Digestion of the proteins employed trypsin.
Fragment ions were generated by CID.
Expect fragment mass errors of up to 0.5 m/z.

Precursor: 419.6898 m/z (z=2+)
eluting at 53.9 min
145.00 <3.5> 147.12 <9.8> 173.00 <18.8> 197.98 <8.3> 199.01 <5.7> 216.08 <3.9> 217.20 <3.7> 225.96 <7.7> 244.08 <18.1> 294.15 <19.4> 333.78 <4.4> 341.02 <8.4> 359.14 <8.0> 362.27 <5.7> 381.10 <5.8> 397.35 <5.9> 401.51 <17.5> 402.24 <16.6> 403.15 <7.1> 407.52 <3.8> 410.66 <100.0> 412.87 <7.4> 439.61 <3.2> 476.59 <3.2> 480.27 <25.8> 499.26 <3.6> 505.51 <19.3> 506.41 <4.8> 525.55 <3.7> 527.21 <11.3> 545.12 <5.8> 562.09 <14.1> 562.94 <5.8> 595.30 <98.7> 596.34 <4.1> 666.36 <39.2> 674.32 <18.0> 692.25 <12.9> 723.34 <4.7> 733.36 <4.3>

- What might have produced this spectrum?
  - DGADWFK (prob. 99%)

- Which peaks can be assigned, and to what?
  410.66 prec-H2O(2+) | 595.30 y4 | 666.36 y5 | 480.27 y3 | 294.15 y2 | 173.00 b2 | 244.08 b3 | 674.32 b6-H2O | 692.25 b6 | 527.21 b5-H2O | 147.12 y1 | 341.02 b4-H2O | 359.14 b4 | 545.12 b5 | 362.27 y6(2+) | 723.34 y6 | 333.78 y5(2+) | 596.34 y4 13C | 216.08 a3 | 145.00 a2

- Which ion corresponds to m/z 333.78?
  What appears at m/z 333.78 is y5(2+), namely the last 5 residues (ADWFK), charge 2+.

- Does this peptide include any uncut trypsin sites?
  It has none.